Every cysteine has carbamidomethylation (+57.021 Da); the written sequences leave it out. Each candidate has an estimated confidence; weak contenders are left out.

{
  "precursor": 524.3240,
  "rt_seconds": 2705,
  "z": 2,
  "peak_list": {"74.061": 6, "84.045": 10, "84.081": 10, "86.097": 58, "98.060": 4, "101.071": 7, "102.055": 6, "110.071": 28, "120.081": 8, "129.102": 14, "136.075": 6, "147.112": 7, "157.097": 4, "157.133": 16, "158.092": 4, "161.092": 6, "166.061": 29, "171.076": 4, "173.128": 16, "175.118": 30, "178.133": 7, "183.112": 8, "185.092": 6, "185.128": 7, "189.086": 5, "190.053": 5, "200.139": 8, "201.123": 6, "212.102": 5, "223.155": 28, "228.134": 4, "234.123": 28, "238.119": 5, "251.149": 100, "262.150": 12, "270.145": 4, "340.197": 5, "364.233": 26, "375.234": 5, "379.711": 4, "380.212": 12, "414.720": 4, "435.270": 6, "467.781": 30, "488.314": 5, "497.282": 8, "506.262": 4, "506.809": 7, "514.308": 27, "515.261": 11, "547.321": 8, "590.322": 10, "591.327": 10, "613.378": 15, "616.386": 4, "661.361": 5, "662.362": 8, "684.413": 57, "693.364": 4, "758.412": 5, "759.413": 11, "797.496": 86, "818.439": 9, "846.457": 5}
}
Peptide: LHLAVPNKR, probability 99%
Modifications: none
Chemical formula: C47H82N16O11
Theoretical neutral mass: 1046.6349 Da
Error: -1.4 ppm
Intensity explained: 61%
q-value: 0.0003
Protein: GTP-binding protein 4 (Gtpbp4, Q99ME9)
Protein positions: 360-368
Taxon: Mus musculus
Neutral mass: 1046.633 Da
Order not fixed by the main ion series: P6-K8
Labelled peaks:
ion	m/z
immonium K-NH3	84.081
immonium L/I	86.097
immonium H	110.071
internal LA-CO	157.133
y1-NH3	158.092
y1	175.118
internal LA	185.128
internal PN	212.102
a2	223.155
b2	251.149
internal PNK	340.197
b3	364.233
b4	435.270
y8^2	467.781
y4-NH3	497.282
y4	514.308
y5	613.378
y6	684.413
y7	797.496

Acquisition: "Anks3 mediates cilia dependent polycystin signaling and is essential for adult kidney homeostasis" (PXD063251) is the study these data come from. Source species: Mus musculus. Sample conditions: strain: Pkd1 flox/flox; Pax8rtTA; TetOCre; material: primary kidney cell culture; extract: anti-Anks3 immunoprecipitate, 75 kDa gel band. The protein sample was treated with trypsin for digestion. The mass spectrometer used for acquisition was Q Exactive Plus.